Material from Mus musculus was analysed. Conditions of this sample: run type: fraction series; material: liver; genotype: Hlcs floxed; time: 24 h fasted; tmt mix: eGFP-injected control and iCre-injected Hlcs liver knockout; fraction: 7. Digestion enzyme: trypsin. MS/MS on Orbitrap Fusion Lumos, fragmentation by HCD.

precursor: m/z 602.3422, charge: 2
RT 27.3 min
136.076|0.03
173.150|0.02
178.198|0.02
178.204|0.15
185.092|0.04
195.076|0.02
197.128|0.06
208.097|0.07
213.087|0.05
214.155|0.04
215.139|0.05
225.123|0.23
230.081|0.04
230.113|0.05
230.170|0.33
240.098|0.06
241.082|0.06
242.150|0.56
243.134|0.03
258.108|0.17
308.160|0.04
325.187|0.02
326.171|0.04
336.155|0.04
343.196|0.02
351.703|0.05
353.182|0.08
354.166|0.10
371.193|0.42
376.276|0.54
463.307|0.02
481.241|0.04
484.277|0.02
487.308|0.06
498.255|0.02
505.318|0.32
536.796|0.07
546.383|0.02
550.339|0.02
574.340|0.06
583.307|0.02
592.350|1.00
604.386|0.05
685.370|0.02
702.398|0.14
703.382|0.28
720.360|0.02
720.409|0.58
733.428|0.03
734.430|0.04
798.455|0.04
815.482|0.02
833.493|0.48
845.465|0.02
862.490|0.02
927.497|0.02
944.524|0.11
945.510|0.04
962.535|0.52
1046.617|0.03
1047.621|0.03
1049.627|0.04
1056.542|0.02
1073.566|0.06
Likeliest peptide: IQELQSEK[TMT6plex], near certain
Modifications: a TMT 6/10/11-plex tag on K8
Molecular formula: C49[13C]4H91N12[15N]O18
Theoretical neutral mass: 1202.6710 Da
Precursor error: -0.9 ppm
Protein: Rho-associated protein kinase 1 (Rock1, P70335)
Residues: 878-885
Organism: Mus musculus
Neutral mass: 1202.670 Da
Ions assigned: y1 = 376.276 | y2 = 505.318 | y3 = 592.350 | y4 = 720.409 | y5 = 833.493 | y6 = 962.535 | b2 = 242.150 | b3 = 371.193 | b4 = 484.277 | y2-H2O = 487.308 | y3-H2O = 574.340 | y4-H2O = 702.398 | y4-NH3 = 703.382 | y4-H2O++ = 351.703 | y5-H2O = 815.482 | y6-H2O = 944.524 | y6-NH3 = 945.510 | y7-NH3 = 1073.566 | y7-H2O++ = 536.796 | b2-NH3 = 225.123 | b3-H2O = 353.182 | b3-NH3 = 354.166 | a2 = 214.155 | a3 = 343.196 | internal-EL-CO = 215.139 | internal-QE-CO = 230.113 | internal-QE-H2O = 240.098 | internal-EL = 243.134 | internal-QE = 258.108 | intact tag = 230.170